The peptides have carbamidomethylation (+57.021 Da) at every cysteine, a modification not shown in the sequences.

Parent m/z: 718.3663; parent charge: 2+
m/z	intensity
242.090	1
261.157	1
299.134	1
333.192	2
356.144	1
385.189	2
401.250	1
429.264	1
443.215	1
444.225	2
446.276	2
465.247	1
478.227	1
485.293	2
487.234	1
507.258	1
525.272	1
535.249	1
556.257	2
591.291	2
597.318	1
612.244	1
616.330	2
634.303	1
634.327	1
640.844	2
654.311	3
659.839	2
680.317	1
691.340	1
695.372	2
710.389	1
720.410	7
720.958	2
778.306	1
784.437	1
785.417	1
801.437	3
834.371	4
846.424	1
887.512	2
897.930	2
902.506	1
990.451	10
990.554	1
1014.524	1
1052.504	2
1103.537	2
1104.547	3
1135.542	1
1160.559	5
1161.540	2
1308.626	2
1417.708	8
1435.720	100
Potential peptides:
- KFGIGVDEEQWK [99%]
Calculated mass: 1434.7143 Da
Precursor mass error: +2.6 ppm
Ions assigned:
b3+: 333.19
y3-NH3+: 444.23
b4+: 446.28
y11++: 654.31
y8+: 990.45
b10+: 1103.54
y10+: 1160.56
prec+: 1435.72

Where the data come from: Organism(s): Flavobacterium johnsoniae. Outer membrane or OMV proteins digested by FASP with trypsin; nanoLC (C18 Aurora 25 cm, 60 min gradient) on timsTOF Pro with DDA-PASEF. Recorded for this sample: medium: CYE medium. Proteins were cut into peptides with trypsin. Which instrument? timsTOF Pro.